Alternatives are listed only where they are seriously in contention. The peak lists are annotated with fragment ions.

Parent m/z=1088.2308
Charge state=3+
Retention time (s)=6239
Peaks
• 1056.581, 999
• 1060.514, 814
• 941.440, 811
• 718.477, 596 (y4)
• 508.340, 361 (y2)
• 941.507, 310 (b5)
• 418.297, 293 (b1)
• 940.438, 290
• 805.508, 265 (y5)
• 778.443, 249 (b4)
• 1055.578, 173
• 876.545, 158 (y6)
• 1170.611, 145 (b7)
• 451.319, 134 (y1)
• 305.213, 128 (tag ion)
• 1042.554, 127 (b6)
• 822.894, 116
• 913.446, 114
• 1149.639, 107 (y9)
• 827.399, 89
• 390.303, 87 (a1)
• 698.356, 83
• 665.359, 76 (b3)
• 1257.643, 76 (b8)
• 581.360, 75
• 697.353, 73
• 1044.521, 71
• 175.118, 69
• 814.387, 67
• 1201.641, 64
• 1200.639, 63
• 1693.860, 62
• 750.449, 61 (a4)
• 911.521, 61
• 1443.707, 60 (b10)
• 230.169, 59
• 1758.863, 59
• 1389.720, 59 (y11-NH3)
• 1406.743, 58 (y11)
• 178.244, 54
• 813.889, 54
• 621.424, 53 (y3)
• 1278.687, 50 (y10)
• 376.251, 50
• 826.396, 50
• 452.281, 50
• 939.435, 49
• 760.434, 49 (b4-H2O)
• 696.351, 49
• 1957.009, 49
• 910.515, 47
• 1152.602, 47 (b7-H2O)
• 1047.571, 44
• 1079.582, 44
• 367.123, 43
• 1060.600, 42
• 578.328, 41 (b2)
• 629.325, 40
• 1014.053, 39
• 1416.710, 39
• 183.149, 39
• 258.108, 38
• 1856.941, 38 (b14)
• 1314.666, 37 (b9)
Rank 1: (+304.21)-IC(+57.02)SIYTQSGENSLVQEGSEASPIGK(+304.21)
Confidence in the match: almost certain, 99%
Formula: C127[13C]14H230N32[15N]4O49S
Mass error: +0.7 ppm
Intensity explained: 42%
Bonds covered: 19 of 24
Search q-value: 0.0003
Protein match: Ribosomal biogenesis protein LAS1L (LAS1L, Q9Y4W2)
Position in protein: 503-527
Species: Homo sapiens

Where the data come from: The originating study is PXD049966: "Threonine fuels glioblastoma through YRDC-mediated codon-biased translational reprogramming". The sample was obtained from Homo sapiens. Sample details: strain: GSC456; material: glioblastoma stem cells; health: glioblastoma; fraction: 04. Cleaved with trypsin. Tandem mass spectra were obtained on Orbitrap Fusion Lumos by means of HCD fragmentation.